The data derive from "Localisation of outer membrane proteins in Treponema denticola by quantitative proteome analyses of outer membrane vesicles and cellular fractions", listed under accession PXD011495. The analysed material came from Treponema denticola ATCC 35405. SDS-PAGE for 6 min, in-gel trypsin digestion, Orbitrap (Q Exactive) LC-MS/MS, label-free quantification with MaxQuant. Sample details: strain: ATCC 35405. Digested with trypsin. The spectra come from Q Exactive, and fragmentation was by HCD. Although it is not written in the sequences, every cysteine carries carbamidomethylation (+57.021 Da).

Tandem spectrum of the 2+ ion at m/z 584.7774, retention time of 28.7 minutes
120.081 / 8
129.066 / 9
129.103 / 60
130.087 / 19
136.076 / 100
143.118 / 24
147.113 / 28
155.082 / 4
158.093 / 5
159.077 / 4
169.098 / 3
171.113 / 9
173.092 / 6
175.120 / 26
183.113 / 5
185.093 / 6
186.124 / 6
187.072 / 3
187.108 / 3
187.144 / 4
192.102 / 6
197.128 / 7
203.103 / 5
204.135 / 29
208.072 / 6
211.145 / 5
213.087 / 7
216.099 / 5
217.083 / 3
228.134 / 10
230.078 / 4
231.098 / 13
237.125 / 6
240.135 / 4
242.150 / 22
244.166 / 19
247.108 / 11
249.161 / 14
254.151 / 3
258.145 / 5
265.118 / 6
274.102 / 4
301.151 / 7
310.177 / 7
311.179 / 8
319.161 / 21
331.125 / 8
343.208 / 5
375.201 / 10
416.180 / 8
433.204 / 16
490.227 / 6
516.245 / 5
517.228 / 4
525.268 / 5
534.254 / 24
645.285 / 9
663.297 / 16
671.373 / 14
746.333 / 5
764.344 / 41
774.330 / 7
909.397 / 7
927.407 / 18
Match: AGLYTETNDGK
Estimated probability: 0.99
Mods: none; Chemical formula: C49H77N13O20; Matched intensity: 71%; Bonds covered: 9 of 10; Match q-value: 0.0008; Measured neutral mass: 1167.540 Da; Order not shown by the fragments: A1-G2
Peak assignments:
120.081 / 8 unknown
129.066 / 9 b(2)
129.103 / 60 y(1)-H2O
130.087 / 19 y(1)-NH3
136.076 / 100 immonium Y
143.118 / 24 internal-GL-CO
147.113 / 28 y(1)
155.082 / 4 unknown
158.093 / 5 unknown
159.077 / 4 unknown
169.098 / 3 unknown
171.113 / 9 internal-GL
173.092 / 6 unknown
175.120 / 26 unknown
183.113 / 5 unknown
185.093 / 6 unknown
186.124 / 6 y(2)-H2O
187.072 / 3 unknown
187.108 / 3 y(2)-NH3
187.144 / 4 unknown
192.102 / 6 unknown
197.128 / 7 unknown
203.103 / 5 internal-TE-CO
204.135 / 29 y(2)
208.072 / 6 unknown
211.145 / 5 unknown
213.087 / 7 internal-TE-H2O
216.099 / 5 internal-TN
217.083 / 3 unknown
228.134 / 10 unknown
230.078 / 4 internal-ND
231.098 / 13 internal-TE
237.125 / 6 internal-YT-CO
240.135 / 4 unknown
242.150 / 22 b(3)
244.166 / 19 unknown
247.108 / 11 internal-YT-H2O
249.161 / 14 unknown
254.151 / 3 unknown
258.145 / 5 unknown
265.118 / 6 internal-YT
274.102 / 4 unknown
301.151 / 7 y(3)-H2O
310.177 / 7 unknown
311.179 / 8 unknown
319.161 / 21 y(3)
331.125 / 8 internal-TND
343.208 / 5 unknown
375.201 / 10 unknown
416.180 / 8 y(4)-NH3
433.204 / 16 y(4)
490.227 / 6 unknown
516.245 / 5 y(5)-H2O
517.228 / 4 y(5)-NH3
525.268 / 5 unknown
534.254 / 24 y(5)
645.285 / 9 y(6)-H2O
663.297 / 16 y(6)
671.373 / 14 unknown
746.333 / 5 y(7)-H2O
764.344 / 41 y(7)
774.330 / 7 unknown
909.397 / 7 y(8)-H2O
927.407 / 18 y(8)